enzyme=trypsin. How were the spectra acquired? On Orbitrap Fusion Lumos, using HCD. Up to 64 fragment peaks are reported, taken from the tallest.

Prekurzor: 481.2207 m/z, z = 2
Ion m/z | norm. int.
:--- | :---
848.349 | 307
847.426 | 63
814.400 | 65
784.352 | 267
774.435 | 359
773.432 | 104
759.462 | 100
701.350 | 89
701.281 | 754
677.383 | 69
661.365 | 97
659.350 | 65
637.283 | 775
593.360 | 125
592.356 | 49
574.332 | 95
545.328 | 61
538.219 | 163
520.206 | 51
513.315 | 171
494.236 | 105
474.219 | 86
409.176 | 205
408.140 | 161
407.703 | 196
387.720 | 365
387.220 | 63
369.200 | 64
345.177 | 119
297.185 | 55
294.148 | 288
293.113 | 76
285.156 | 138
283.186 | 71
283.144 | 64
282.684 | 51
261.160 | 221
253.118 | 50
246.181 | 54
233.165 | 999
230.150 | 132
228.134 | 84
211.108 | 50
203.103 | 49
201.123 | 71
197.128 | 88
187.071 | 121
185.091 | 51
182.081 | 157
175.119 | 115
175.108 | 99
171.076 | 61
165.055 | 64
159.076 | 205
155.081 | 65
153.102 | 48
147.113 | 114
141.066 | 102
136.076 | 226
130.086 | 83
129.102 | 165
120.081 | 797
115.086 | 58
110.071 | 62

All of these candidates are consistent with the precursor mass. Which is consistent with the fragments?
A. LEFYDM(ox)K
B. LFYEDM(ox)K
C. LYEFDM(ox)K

Choose B, LFYEDM(ox)K.

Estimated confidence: secure, 99%
Ions assigned: 233.165 (a2), 120.081 (immonium F), 637.283 (y5-CH4SO), 701.281 (y5), 848.349 (y6), 294.148 (y2), 784.352 (y6-CH4SO), 136.076 (immonium Y), 261.160 (b2), 409.176 (y3), 129.102 (y1-H2O), 538.219 (y4), 408.140 (int(YED)), 230.150 (y2-CH4SO), 345.177 (y3-CH4SO), 147.113 (y1), 474.219 (y4-CH4SO), 130.086 (y1-NH3), 293.113 (int(YE)), 520.206 (y4-H2O)